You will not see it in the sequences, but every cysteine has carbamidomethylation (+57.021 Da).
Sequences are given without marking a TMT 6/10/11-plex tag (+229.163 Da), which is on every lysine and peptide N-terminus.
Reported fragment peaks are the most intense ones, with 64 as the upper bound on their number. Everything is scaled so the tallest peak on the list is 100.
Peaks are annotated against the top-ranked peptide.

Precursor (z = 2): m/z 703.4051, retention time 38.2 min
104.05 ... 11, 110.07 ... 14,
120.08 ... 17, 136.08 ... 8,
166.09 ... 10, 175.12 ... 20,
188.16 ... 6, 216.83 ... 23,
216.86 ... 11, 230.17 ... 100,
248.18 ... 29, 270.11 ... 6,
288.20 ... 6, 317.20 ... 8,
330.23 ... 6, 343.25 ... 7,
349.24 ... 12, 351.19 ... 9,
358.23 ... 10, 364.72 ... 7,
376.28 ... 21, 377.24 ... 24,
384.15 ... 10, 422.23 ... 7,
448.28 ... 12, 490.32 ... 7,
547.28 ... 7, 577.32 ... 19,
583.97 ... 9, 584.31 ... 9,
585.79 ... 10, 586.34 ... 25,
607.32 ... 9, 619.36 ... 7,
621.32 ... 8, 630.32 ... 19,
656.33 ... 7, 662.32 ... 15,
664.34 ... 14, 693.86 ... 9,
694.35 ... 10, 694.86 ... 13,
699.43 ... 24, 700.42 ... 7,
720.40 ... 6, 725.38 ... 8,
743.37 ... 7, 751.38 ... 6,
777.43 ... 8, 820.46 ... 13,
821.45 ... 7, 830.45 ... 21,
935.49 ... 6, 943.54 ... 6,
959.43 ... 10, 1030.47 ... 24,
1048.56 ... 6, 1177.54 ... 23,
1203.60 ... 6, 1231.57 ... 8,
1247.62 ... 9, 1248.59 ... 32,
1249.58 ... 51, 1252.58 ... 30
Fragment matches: y_1 +R = 175.12, y_4 +QKC = 820.46, y_5 +D = 935.49, y_6 +L = 1048.56, b_1 +Q = 358.23, b_3 +LD = 586.34, a_1 = 330.23, whole tag = 230.17
Ranking:
#1 QLDQKCR: 35%
#2 QIDLIQQYR: 25%
The fragments do not clearly separate these candidates.
Observed mass: 1404.796 Da

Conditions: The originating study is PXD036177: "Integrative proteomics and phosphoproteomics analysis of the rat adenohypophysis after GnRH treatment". The sample material stems from Rattus norvegicus. The sample: material: adenohypophysis; multiplexed conditions: negative control and GnRH (gonadorelin) treated. Digestion of the proteins employed trypsin. Spectra were acquired by HCD fragmentation; the instrument was Q Exactive HF.